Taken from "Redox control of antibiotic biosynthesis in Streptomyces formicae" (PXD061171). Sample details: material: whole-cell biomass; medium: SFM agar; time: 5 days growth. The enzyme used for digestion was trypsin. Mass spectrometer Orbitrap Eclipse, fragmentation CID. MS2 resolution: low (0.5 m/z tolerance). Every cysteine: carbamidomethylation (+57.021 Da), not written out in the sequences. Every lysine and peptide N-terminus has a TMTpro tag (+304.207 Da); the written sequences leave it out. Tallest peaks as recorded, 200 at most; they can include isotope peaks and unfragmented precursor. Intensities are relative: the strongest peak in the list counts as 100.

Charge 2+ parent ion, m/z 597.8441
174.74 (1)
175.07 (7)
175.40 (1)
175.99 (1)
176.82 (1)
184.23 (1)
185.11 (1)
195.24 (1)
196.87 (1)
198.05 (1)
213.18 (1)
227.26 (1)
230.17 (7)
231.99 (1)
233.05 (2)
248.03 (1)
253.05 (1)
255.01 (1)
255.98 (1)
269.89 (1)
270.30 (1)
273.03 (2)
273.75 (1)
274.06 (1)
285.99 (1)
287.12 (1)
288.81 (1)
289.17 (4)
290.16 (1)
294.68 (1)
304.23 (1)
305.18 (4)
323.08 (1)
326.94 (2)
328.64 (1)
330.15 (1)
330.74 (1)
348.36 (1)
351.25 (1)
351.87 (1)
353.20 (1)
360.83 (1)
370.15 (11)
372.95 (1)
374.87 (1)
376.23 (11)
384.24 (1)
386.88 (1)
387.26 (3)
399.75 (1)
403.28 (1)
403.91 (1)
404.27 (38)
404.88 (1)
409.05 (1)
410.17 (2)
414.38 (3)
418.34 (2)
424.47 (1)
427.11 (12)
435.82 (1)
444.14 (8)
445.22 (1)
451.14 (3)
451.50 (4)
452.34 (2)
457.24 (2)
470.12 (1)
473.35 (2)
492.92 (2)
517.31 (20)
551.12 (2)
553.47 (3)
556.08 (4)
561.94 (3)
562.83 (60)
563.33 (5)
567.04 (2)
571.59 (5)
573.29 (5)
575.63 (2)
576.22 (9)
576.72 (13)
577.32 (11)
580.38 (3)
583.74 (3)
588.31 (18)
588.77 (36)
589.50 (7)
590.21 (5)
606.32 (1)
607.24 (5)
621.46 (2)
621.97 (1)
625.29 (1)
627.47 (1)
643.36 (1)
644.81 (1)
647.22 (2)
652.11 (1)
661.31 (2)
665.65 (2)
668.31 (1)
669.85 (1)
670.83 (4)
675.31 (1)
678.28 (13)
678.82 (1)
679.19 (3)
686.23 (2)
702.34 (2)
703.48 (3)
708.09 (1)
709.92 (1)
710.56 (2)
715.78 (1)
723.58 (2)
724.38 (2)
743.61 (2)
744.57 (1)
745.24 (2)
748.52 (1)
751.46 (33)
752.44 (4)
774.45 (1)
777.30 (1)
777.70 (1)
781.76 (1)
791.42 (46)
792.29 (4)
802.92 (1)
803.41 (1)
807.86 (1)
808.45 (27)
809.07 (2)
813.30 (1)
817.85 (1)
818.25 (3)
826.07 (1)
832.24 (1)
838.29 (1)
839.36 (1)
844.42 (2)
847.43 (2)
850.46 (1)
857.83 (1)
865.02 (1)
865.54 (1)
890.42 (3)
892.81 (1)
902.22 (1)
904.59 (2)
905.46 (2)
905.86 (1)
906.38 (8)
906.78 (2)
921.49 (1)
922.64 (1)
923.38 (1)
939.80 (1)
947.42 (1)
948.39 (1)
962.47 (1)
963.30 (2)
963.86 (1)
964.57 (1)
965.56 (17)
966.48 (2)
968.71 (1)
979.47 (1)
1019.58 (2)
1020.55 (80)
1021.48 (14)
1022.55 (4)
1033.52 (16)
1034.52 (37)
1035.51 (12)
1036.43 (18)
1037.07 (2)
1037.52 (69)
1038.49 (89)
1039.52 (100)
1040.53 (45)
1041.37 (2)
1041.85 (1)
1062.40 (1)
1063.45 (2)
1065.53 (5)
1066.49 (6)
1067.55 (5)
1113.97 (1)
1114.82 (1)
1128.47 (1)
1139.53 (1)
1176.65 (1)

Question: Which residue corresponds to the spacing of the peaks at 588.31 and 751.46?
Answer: The spacing comes out at 163.15. That corresponds to tyrosine (Y), residue mass 163.06.

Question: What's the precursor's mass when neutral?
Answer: Computed: 1193.674 Da. Method: (m/z − 1.00728) × 2.

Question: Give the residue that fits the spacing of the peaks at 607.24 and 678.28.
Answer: gap=71.04; residue=alanine (A); residue mass=71.04

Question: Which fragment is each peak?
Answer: y1 +R at 175.07; y3 +PD at 387.26; y4 +G at 444.14; y5 +Y at 607.24; y6 +A at 678.28; y7 +I at 791.42; b1 +V at 404.27; b2 +I at 517.31; b3 +A at 588.31; b4 +Y at 751.46; b5 +G at 808.45; b7 +PD at 1020.55; y3-NH3 at 370.15; y4-NH3 at 427.11; y5-NH3 at 590.21; a1 at 376.23; p-H2O++ at 588.77; y4 13C at 445.22; b4 13C at 752.44; y7 13C at 792.29; b7 13C at 1021.48

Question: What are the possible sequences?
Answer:
- VIAYGPDR [99%]

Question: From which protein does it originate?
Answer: biotin carboxylase (J4032_30880, A0ABY3WRL7), residues 396 to 403; the same sequence is also encoded elsewhere (other genes: 1).

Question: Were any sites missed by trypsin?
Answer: The peptide contains none.

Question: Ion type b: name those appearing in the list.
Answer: b1, b2, b3, b4, b5 and b7.